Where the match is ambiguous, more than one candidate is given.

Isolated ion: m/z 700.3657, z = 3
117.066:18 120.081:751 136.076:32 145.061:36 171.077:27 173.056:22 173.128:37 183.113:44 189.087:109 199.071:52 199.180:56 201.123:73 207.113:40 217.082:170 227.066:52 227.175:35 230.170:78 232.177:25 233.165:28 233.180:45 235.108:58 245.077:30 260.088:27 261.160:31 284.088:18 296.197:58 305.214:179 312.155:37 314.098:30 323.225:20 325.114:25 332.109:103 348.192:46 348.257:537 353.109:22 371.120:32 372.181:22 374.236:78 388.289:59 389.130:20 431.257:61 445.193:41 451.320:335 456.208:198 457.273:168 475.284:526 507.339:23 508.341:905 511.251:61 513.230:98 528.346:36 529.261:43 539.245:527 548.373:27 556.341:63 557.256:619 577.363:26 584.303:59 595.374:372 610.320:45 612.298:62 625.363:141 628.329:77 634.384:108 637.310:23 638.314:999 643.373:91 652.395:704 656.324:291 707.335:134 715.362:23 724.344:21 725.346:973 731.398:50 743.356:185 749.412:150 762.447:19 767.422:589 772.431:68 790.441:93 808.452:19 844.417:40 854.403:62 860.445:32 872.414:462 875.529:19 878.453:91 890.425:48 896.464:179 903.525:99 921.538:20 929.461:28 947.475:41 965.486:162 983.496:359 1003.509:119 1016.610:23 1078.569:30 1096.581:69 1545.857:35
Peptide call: [TMTpro]-C[Trioxidation]TVSFLLSEDGSGK[TMTpro]
Chance of being right: 90%
Could also be: -
Molecular formula: C77[13C]14H149N17[15N]4O32S
Precursor error: +0.2 ppm
Explained intensity: 76%
Bond coverage: 13 of 13
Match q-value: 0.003
Organism: Rattus norvegicus
Peak annotations: GS-CO internal at 117.066 | imm F at 120.081 | GS internal at 145.061 | DG internal at 173.056 | TV-CO internal at 173.128 | TV-H2O internal at 183.113 | SE-CO internal at 189.087 | SE-H2O internal at 199.071 | LL-CO internal at 199.180 | TV internal at 201.123 | SF-CO internal at 207.113 | SE internal at 217.082 | ED-H2O internal at 227.066 | LL internal at 227.175 | FL-CO internal at 233.165 | SF internal at 235.108 | ED internal at 245.077 | DGS internal at 260.088 | FL internal at 261.160 | tag ion at 305.214 | SED-H2O internal at 314.098 | SED internal at 332.109 | SFL internal at 348.192 | SEDG internal at 389.130 | LSED internal at 445.193 | y1 at 451.320 | b1 at 456.208 | y2 at 508.341 | a2 at 529.261 | b2-H2O at 539.245 | b2 at 557.256 | y3-H2O at 577.363 | y3 at 595.374 | a3 at 628.329 | y4-H2O at 634.384 | b3-H2O at 638.314 | y4 at 652.395 | b3 at 656.324 | a4 at 715.362 | b4-H2O at 725.346 | b4 at 743.356 | y5-H2O at 749.412 | y5 at 767.422 | b5-H2O at 872.414 | y6-H2O at 878.453 | b5 at 890.425 | y6 at 896.464 | y7-H2O at 965.486 | y7 at 983.496 | b6 at 1003.509 | y8-H2O at 1078.569 | y8 at 1096.581

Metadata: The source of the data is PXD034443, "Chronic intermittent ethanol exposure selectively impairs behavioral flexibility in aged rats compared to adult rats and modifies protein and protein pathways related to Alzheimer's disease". This one is from Rattus norvegicus. Recorded for this sample: material: hippocampus; time: aged (70 weeks old at start); tmt mix: ethanol gavage and water gavage rats; fraction: 2. The sample was digested using trypsin. Measurements were performed with Q Exactive HF as the instrument.